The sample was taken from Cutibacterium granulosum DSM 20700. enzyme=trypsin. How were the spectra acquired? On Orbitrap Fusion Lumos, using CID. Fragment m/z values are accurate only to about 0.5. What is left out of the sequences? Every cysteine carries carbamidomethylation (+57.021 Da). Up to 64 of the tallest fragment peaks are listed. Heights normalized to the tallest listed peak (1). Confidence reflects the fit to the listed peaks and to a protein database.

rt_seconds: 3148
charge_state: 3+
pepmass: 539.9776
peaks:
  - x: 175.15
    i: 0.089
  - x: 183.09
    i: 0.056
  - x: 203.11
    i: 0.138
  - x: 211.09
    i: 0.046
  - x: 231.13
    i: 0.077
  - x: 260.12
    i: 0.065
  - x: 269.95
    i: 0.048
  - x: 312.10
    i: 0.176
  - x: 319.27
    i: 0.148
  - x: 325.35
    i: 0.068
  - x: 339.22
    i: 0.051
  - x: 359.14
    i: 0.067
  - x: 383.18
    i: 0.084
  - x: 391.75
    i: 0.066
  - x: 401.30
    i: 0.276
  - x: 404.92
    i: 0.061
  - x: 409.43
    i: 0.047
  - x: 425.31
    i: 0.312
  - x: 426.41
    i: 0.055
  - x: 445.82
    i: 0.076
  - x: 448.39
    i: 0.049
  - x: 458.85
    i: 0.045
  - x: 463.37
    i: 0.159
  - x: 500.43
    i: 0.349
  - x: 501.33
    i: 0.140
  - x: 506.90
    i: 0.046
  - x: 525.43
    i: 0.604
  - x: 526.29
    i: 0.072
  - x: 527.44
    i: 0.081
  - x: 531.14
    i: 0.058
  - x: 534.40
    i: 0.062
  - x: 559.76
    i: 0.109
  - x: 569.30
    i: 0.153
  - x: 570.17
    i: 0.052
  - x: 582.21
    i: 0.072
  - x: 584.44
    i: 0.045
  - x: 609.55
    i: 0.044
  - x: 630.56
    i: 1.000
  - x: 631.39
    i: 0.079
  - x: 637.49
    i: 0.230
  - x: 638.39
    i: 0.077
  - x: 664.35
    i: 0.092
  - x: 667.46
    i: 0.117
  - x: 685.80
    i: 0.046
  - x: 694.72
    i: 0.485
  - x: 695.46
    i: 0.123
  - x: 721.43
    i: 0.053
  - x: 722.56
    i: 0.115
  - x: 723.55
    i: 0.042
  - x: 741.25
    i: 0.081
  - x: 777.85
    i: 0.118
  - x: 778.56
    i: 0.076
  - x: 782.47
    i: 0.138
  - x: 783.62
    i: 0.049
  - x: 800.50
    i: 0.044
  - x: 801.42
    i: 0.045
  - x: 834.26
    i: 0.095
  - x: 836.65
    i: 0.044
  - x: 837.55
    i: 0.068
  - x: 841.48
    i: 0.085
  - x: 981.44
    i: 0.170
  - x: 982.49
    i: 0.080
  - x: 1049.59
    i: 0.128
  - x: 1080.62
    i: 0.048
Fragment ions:
175.15	y1
203.11	a2
231.13	b2
312.10	y2
359.14	b3
391.75	y6++
425.31	y3
426.41	y3 isotope
448.39	y7++
463.37	y12+++
525.43	y9++
569.30	b5
570.17	b5 isotope
630.56	y11++
667.46	y5
694.72	y12++
722.56	b13++
782.47	y6
783.62	y6 isotope
836.65	b8
1049.59	y9
1080.62	b10
Potential peptides:
1. VMKPIPGLDELLHR (prob. 99%)
Calculated mass: 1616.9072 Da
Mass error: +2.3 ppm
Share of listed intensity explained: 52%
Bonds covered: 10 of 13
Measured neutral mass: 1616.911 Da
Residues whose order the peaks leave open: V1-M2, P4-I5, P6-G7